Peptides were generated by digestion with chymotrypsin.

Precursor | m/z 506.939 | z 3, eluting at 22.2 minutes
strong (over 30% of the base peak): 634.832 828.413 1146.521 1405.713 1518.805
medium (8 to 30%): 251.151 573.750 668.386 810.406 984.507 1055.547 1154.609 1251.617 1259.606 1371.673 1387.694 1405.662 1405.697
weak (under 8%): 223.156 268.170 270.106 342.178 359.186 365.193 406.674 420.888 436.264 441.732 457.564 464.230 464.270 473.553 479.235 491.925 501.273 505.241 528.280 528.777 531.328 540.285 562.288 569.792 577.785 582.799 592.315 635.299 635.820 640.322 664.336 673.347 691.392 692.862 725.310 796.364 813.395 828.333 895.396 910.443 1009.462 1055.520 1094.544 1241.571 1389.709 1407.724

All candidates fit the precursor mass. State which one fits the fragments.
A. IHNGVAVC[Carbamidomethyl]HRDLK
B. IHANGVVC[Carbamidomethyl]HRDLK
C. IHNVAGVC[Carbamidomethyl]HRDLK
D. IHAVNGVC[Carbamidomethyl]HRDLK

C
Ion types: b and y; matched: 11 for A, 9 for B, 15 for C and 10 for D.

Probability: 0.99
Explained peaks:
a2 223.16
b2 251.15
internal NVAG 342.18
b3 365.19
b4 464.27
y9++ 528.28
y9++ iso1 528.78
y4 531.33
b6 592.32
y11++ 634.83
y5 668.39
b7 691.39
y6-H2O 810.41
y6 828.41
y8 984.51
y9 1055.55
y10 1154.61
y11-NH3 1251.62
b11 1259.61
y12-H2O 1387.69
y12 1405.71
parent 1518.81